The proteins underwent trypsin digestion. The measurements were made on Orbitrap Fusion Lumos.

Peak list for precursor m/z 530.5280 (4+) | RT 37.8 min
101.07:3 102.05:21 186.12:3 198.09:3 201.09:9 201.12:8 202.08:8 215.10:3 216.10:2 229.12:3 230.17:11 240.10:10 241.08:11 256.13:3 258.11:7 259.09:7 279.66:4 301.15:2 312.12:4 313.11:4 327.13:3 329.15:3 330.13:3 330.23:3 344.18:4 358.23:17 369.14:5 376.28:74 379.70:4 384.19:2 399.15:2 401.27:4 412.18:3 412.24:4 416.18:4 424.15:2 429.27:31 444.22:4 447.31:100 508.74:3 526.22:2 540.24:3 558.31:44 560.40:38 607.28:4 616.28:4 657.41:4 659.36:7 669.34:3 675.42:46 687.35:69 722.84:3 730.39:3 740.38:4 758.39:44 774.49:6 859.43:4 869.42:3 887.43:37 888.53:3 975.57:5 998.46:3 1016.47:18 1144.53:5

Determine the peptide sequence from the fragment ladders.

Neutral mass 2118.083 Da (precursor m/z 530.5280, 4+).

y ladder as read from the C-terminus, with water plus a proton (19.018) as the base:
y1 376.28: +357.26 = K(+229.16)
y2 447.31: +71.03 = A
y3 560.40: +113.09 = L/I
y4 675.42: +115.02 = perhaps D
y5 774.49: +99.07 = V
y6 888.53: +114.04 = N
y7 975.57: +87.04 = S
Step from the last y ion to MH+: 1143.52 = a gap, not read here

b series, read from the N-terminus, starting from a proton (1.007):
b1 358.23: +357.22 = Q with the terminal +229.16
b2 429.27: +71.04 = A
b3 558.31: +129.04 = E
b4 687.35: +129.04 = E
b5 758.39: +71.04 = A
b6 887.43: +129.04 = E
b7 1016.47: +129.04 = E
b8 1144.53: +128.06 = Q

So far the sequence reads [TMT6plex]-QAEEAEEQSNV[gap 115.02]LAK[TMT6plex], with masses in place of the unread parts. L is written for L/I.

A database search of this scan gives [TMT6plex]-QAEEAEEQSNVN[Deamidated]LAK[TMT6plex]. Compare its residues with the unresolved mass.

115.02: N[Deamidated], 115.027 by calculation
The peptide's calculated mass is 2118.085 Da.

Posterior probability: 99%
Peaks accounted for: 376.28 -> y1 | 447.31 -> y2 | 560.40 -> y3 | 675.42 -> y4 | 774.49 -> y5 | 888.53 -> y6 | 975.57 -> y7 | 358.23 -> b1 | 429.27 -> b2 | 558.31 -> b3 | 687.35 -> b4 | 758.39 -> b5 | 887.43 -> b6 | 1016.47 -> b7 | 1144.53 -> b8 | 657.41 -> y4-H2O | 412.24 -> b2-NH3 | 669.34 -> b4-H2O | 740.38 -> b5-H2O | 869.42 -> b6-H2O | 998.46 -> b7-H2O | 330.23 -> a1 | 401.27 -> a2 | 659.36 -> a4 | 730.39 -> a5 | 859.43 -> a6 | 198.09 -> int(QS-H2O) | 201.09 -> int(AE) | 201.12 -> int(N[Deamidated]L-CO) | 202.08 -> int(SN) | 215.10 -> int(VN[Deamidated]) | 216.10 -> int(QS) | 229.12 -> int(N[Deamidated]L) | 240.10 -> int(EQ-H2O) | 241.08 -> int(EE-H2O) | 258.11 -> int(EQ) | 259.09 -> int(EE) | 301.15 -> int(SNV) | 312.12 -> int(AEE-H2O) | 329.15 -> int(NVN[Deamidated]) | 330.13 -> int(AEE) | 416.18 -> int(SNVN[Deamidated]) | 101.07 -> imm. Q | 102.05 -> imm. E | 230.17 -> whole tag